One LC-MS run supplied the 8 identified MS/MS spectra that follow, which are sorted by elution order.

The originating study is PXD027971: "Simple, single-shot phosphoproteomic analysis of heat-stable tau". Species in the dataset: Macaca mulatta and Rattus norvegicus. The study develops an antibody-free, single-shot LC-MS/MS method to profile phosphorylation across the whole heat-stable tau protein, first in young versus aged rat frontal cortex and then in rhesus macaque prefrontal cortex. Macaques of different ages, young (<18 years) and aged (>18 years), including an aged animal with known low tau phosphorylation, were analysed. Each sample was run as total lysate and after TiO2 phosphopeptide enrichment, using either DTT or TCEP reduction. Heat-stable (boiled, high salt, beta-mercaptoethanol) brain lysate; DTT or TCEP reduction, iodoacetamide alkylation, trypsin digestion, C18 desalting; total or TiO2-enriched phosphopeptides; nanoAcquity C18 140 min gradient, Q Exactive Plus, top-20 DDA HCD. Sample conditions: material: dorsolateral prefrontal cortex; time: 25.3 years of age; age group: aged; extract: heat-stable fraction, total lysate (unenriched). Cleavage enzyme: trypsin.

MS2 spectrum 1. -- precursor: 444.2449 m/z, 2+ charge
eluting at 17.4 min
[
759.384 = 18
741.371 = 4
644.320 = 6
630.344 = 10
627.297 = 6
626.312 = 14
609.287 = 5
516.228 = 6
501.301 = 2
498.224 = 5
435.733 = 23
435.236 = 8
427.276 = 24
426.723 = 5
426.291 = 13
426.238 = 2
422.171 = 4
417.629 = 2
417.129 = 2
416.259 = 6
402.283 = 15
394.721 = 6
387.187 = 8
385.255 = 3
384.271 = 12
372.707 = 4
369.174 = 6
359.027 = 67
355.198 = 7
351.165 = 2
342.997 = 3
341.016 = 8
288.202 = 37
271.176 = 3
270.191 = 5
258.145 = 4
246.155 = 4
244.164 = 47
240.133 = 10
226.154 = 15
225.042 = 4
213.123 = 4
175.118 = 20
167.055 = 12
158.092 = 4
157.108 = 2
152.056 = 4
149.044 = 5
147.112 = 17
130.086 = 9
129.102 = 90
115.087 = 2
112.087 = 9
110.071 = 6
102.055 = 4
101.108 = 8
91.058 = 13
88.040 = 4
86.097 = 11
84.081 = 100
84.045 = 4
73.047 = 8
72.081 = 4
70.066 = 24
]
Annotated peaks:
| m/z | ion |
|---|---|
| 147.112 | y1 |
| 244.164 | y2 |
| 501.301 | y4 |
| 630.344 | y5 |
| 759.384 | y6 |
| 258.145 | b2 |
| 387.187 | b3 |
| 644.320 | b5 |
| 741.371 | b6 |
| 129.102 | y1-H2O |
| 130.086 | y1-NH3 |
| 226.154 | y2-H2O |
| 355.198 | y3-H2O |
| 240.133 | b2-H2O |
| 369.174 | b3-H2O |
| 626.312 | b5-H2O |
| 627.297 | b5-NH3 |
| 101.108 | a1 |
| 435.236 | prec-H2O++ |
| 435.733 | prec-NH3++ |
| 516.228 | int. EEKE |
| 70.066 | imm P |
| 84.045 | imm E-H2O |
| 84.081 | imm K-NH3 |
| 102.055 | imm E |
Rank 1: KEEKEPK, 99%

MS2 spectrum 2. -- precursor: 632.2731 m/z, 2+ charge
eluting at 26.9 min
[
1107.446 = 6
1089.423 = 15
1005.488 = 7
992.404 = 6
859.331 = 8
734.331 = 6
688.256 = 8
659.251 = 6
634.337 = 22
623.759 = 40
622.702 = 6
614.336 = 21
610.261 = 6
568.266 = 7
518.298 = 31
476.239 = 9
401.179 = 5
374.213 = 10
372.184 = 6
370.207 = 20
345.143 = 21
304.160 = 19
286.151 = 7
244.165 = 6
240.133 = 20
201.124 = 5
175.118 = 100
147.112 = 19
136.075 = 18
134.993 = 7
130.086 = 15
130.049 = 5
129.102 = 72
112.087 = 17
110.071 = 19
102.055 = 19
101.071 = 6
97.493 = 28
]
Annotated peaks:
| m/z | ion |
|---|---|
| 175.118 | y1 |
| 304.160 | y2 |
| 476.239 | y4 |
| 734.331 | y6 |
| 992.404 | y8 |
| 1107.446 | y9 |
| 401.179 | b3 |
| 659.251 | b5 |
| 859.331 | b7 |
| 1089.423 | b9 |
| 286.151 | y2-H2O |
| 623.759 | prec-NH3++ |
| 102.055 | imm E |
| 112.087 | imm R-NH3 |
Rank 1: RDEEEEATER, 99%

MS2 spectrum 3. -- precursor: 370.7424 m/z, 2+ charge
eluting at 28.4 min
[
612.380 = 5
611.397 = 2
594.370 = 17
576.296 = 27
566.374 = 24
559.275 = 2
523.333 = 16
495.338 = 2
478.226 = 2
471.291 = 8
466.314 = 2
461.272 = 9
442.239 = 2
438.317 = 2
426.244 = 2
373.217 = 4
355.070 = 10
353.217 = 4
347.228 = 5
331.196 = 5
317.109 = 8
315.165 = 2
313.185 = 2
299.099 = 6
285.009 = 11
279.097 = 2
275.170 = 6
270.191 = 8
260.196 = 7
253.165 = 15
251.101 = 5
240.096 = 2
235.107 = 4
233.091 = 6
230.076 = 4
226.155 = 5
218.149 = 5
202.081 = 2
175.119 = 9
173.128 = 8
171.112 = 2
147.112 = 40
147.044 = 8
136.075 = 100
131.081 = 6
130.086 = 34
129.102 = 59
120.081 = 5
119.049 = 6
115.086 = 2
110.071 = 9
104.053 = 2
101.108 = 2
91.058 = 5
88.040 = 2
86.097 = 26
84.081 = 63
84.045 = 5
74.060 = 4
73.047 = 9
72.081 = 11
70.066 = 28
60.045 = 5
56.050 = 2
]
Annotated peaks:
| m/z | ion |
|---|---|
| 147.112 | y1 |
| 218.149 | y2 |
| 275.170 | y3 |
| 471.291 | y5 |
| 270.191 | b2 |
| 466.314 | b4 |
| 523.333 | b5 |
| 594.370 | b6 |
| 129.102 | y1-H2O |
| 130.086 | y1-NH3 |
| 253.165 | b2-NH3 |
| 438.317 | a4 |
| 495.338 | a5 |
| 566.374 | a6 |
| 70.066 | imm P |
| 72.081 | imm V |
| 84.081 | imm K-NH3 |
| 86.097 | imm L/I |
| 101.108 | imm K |
Rank 1: LRPVGAK, 95%

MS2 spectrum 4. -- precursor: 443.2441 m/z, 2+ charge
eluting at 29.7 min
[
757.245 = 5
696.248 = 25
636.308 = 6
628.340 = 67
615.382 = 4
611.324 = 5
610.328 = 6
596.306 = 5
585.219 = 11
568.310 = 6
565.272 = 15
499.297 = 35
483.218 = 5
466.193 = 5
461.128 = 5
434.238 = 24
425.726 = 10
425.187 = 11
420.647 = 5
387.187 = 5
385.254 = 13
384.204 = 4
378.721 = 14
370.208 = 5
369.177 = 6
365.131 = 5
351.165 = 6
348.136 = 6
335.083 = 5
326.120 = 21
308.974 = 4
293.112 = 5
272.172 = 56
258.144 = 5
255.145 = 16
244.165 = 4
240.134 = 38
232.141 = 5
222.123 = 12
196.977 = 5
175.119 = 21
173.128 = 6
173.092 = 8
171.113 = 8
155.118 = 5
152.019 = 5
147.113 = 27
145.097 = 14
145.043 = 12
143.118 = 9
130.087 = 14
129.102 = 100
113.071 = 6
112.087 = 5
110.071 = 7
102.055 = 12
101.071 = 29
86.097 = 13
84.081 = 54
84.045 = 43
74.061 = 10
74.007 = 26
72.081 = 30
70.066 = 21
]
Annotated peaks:
| m/z | ion |
|---|---|
| 175.119 | y1 |
| 272.172 | y2 |
| 385.254 | y3 |
| 499.297 | y4 |
| 628.340 | y5 |
| 378.721 | y6++ |
| 258.144 | b2 |
| 387.187 | b3 |
| 255.145 | y2-NH3 |
| 610.328 | y5-H2O |
| 370.208 | y6-NH3++ |
| 240.134 | b2-H2O |
| 369.177 | b3-H2O |
| 483.218 | b4-H2O |
| 596.306 | b5-H2O |
| 102.055 | a1 |
| 434.238 | prec-H2O++ |
| 70.066 | imm P |
| 84.045 | imm E-H2O |
| 84.081 | imm K-NH3 |
| 86.097 | imm L/I |
| 112.087 | imm R-NH3 |
Rank 1: EKENIPR, 99%

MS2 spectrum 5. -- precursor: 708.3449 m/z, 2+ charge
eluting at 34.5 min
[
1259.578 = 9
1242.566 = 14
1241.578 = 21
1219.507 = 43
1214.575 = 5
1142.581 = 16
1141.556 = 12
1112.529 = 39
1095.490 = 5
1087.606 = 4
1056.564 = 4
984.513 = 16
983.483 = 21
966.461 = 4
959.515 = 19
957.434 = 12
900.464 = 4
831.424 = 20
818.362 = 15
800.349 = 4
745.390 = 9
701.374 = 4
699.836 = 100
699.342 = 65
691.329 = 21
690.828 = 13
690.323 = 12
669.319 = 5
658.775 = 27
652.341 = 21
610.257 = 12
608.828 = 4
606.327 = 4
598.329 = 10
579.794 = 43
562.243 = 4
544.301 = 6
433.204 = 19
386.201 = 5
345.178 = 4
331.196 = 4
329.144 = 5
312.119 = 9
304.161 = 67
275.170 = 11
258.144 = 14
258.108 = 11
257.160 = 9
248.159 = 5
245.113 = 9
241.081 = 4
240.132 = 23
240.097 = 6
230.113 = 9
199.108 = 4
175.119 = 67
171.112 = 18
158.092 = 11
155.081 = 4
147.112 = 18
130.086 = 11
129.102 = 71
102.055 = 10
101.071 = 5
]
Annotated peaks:
| m/z | ion |
|---|---|
| 175.119 | y1 |
| 304.161 | y2 |
| 433.204 | y3 |
| 562.243 | y4 |
| 818.362 | y6 |
| 579.794 | y9++ |
| 258.108 | b2 |
| 329.144 | b3 |
| 598.329 | b5 |
| 983.483 | b8 |
| 1112.529 | b9 |
| 1241.578 | b10 |
| 158.092 | y1-NH3 |
| 800.349 | y6-H2O |
| 957.434 | y7-NH3 |
| 1141.556 | y9-NH3 |
| 240.097 | b2-H2O |
| 241.081 | b2-NH3 |
| 312.119 | b3-NH3 |
| 966.461 | b8-NH3 |
| 101.071 | a1 |
| 230.113 | a2 |
| 699.342 | prec-H2O++ |
| 699.836 | prec-NH3++ |
| 102.055 | imm E |
Rank 1: QEALRQQEEER, 99%

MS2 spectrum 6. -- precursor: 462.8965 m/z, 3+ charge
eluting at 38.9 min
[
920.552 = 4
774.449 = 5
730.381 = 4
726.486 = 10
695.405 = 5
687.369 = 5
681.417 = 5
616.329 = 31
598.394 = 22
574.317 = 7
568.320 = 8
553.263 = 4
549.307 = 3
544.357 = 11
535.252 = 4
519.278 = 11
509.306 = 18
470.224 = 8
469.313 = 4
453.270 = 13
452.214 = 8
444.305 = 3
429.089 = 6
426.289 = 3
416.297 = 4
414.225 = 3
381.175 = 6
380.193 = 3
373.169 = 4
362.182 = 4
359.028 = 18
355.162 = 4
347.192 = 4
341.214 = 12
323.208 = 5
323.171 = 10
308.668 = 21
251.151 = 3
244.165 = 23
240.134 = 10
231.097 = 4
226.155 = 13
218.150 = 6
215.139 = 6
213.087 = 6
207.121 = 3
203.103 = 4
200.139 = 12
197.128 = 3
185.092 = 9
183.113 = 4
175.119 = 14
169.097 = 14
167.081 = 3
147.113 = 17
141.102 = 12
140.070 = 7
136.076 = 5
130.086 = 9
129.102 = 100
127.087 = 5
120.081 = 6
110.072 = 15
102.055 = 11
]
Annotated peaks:
| m/z | ion |
|---|---|
| 147.113 | y1 |
| 244.165 | y2 |
| 519.278 | y5 |
| 616.329 | y6 |
| 308.668 | y6++ |
| 687.369 | y7 |
| 231.097 | b2 |
| 470.224 | b5 |
| 129.102 | y1-H2O |
| 130.086 | y1-NH3 |
| 226.155 | y2-H2O |
| 213.087 | b2-H2O |
| 381.175 | b4-H2O |
| 452.214 | b5-H2O |
| 553.263 | b6-H2O |
| 102.055 | a1 |
| 203.103 | a2 |
| 240.134 | int. PAA |
| 373.169 | int. AATE |
Rank 1: ETPAATEAPSSTPK, 99%

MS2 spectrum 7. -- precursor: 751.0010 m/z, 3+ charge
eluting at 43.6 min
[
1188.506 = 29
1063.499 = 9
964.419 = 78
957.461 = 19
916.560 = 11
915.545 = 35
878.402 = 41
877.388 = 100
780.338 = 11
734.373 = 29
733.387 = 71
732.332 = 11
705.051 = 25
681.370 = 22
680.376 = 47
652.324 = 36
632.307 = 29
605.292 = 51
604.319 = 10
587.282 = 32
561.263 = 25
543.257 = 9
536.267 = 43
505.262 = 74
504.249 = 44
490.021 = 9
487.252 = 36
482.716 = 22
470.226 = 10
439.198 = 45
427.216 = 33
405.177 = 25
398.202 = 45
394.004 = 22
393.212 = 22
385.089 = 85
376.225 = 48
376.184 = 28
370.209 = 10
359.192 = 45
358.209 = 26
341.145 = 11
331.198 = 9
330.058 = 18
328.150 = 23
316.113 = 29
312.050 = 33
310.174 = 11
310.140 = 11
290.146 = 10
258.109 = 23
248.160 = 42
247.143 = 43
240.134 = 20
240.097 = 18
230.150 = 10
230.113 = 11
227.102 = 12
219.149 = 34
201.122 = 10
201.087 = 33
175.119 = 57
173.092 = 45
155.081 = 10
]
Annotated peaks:
| m/z | ion |
|---|---|
| 175.119 | y1 |
| 536.267 | y4 |
| 780.338 | y6 |
| 877.388 | y7 |
| 439.198 | y7++ |
| 964.419 | y8 |
| 482.716 | y8++ |
| 1063.499 | y9 |
| 201.087 | b2 |
| 316.113 | b3 |
| 1188.506 | b11 |
| 173.092 | a2 |
| 359.192 | int. KET |
Rank 1: AEDAENEKETAVSPEDHSHR, 90%

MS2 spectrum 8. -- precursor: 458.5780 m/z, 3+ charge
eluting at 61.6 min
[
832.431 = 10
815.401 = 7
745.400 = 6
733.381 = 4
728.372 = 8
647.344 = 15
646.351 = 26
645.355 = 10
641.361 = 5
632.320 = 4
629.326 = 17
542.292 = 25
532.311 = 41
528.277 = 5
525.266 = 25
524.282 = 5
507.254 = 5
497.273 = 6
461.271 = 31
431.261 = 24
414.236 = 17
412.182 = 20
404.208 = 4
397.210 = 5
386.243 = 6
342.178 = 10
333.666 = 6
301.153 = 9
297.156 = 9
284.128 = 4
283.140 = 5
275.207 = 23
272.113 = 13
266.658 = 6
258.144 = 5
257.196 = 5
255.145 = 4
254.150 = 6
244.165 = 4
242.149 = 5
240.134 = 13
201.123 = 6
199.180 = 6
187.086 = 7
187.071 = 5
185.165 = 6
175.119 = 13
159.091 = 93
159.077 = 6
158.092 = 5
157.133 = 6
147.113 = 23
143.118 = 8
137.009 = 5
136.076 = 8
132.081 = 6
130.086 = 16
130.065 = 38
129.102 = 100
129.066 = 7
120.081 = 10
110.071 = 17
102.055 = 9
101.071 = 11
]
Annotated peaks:
| m/z | ion |
|---|---|
| 147.113 | y1 |
| 275.207 | y2 |
| 461.271 | y4 |
| 532.311 | y5 |
| 266.658 | y5++ |
| 646.351 | y6 |
| 832.431 | y7 |
| 301.153 | b3 |
| 414.236 | b4 |
| 542.292 | b5 |
| 728.372 | b6 |
| 129.102 | y1-H2O |
| 130.086 | y1-NH3 |
| 257.196 | y2-H2O |
| 386.243 | y3-H2O |
| 258.144 | y5-NH3++ |
| 629.326 | y6-NH3 |
| 815.401 | y7-NH3 |
| 283.140 | b3-H2O |
| 397.210 | b4-NH3 |
| 524.282 | b5-H2O |
| 525.266 | b5-NH3 |
| 129.066 | int. AG |
| 159.077 | int. GE-CO |
| 187.071 | int. GE |
| 242.149 | int. LQ |
| 101.071 | imm Q |
| 102.055 | imm E |
| 159.091 | imm W |
Rank 1: KGDLQWNAGEKK, 99%